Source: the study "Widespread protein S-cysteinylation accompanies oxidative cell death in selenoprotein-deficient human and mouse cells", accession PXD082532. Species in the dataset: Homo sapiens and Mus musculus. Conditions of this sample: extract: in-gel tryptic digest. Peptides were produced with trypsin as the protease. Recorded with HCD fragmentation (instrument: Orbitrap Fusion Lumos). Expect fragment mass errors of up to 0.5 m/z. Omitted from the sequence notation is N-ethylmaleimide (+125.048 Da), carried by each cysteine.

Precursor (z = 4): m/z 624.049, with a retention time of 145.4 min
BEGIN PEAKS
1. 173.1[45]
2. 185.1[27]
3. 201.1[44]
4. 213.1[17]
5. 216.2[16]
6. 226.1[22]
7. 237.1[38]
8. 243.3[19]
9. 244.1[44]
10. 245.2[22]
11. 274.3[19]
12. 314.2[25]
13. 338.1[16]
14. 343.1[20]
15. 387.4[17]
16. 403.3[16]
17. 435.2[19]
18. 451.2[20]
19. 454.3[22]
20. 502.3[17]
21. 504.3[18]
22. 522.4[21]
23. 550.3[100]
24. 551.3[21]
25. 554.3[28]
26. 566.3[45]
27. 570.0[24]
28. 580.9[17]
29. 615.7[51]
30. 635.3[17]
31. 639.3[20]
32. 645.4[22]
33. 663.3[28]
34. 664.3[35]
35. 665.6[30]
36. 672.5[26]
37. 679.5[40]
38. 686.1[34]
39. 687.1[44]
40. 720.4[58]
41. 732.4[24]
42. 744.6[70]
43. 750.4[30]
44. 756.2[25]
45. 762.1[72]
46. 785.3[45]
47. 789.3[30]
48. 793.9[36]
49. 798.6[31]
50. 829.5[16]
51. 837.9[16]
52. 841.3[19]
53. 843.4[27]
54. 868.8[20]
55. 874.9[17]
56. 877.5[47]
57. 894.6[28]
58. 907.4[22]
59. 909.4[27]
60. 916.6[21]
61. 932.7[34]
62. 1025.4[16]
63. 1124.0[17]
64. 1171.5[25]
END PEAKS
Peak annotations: 566.3 (y4); 679.5 (y5); 907.4 (y6); 454.3 (y6^2); 798.6 (y19^3); 237.1 (b2); 338.1 (b3); 550.3 (b5); 663.3 (b6); 750.4 (b7); 615.7 (b11^2); 744.6 (b13^2); 793.9 (b14^2); 645.4 (b6-H2O); 732.4 (b7-H2O); 226.1 (b4^2 or y3^2); 451.2 (y3 or b4); 551.3 (b5 M+1)
Best candidate: VHTIVISVQHDEEVCLDEM[Oxidation]R (confident, 99%)
Theoretical neutral mass: 2492.1676 Da
Explained intensity: 34%
Residues whose order the peaks leave open: I4-V5, V8-D11, D17-R20